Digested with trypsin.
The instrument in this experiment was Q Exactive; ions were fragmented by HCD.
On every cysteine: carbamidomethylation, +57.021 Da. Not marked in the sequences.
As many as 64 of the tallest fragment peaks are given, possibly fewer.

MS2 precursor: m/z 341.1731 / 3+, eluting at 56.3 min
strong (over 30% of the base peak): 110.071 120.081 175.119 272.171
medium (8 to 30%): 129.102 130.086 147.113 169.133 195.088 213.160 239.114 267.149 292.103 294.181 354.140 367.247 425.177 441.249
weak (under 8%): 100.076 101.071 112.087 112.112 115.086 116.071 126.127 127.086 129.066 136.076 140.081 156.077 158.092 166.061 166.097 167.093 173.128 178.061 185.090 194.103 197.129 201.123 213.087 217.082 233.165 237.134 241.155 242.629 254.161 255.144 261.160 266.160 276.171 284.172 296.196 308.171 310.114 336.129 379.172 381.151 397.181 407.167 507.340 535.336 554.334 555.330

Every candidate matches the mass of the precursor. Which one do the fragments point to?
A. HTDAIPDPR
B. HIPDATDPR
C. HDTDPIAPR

Answer A: HTDAIPDPR.

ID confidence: secure
Identified fragments:
imm(H)	110.071
imm(R-NH3)	112.087
y1-NH3+	158.092
y1+	175.119
PD-CO internal	185.090
y3++	194.103
PD internal	213.087
TD internal	217.082
b2+	239.114
y4++	242.629
y2-H2O+	254.161
y2-NH3+	255.144
y2+	272.171
b3-H2O+	336.129
b3+	354.140
a4+	397.181
b4-H2O+	407.167
b4+	425.177